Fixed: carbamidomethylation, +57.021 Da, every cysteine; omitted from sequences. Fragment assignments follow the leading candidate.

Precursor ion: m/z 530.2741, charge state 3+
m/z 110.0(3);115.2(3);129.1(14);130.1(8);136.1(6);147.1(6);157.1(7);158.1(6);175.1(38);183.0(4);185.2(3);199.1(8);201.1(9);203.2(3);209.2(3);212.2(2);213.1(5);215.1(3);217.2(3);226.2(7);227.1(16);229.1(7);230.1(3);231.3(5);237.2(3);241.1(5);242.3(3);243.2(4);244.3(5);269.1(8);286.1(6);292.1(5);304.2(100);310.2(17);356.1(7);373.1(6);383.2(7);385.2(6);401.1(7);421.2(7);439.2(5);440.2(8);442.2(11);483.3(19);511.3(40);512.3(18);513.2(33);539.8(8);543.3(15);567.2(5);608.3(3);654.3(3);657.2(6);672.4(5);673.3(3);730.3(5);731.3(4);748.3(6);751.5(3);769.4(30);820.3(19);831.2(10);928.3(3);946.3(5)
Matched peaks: 175.1 y1 +R, 442.2 y4 +PAV, 543.3 y5 +T, 672.4 y6 +E, 769.4 y7 +P, 385.2 y7 2+, 539.8 y10 2+ +PPD, 286.1 b2 +RE, 383.2 b3 +P, 440.2 b4 +G, 511.3 b5 +A, 608.3 b6 +P, 820.3 b8 +PD, 157.1 y1-H2O, 654.3 y6-H2O, 269.1 b2-NH3, 129.1 a1, 483.3 a5, 512.3 b5 M+1
Best candidate: REPGAPPDPETPAVR
Match probability: 99%
Calculated monoisotopic mass: 1587.8005 Da
Error: -0.0 ppm
Bond coverage: 10 of 14
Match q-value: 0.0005
Observed mass: 1587.800 Da

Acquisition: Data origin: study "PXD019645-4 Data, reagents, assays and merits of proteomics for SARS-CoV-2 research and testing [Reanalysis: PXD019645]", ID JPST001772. Protein digestion was performed with trypsin. Instrument: Orbitrap Fusion Lumos. Fragment masses are of low resolution, good to about 0.5 m/z.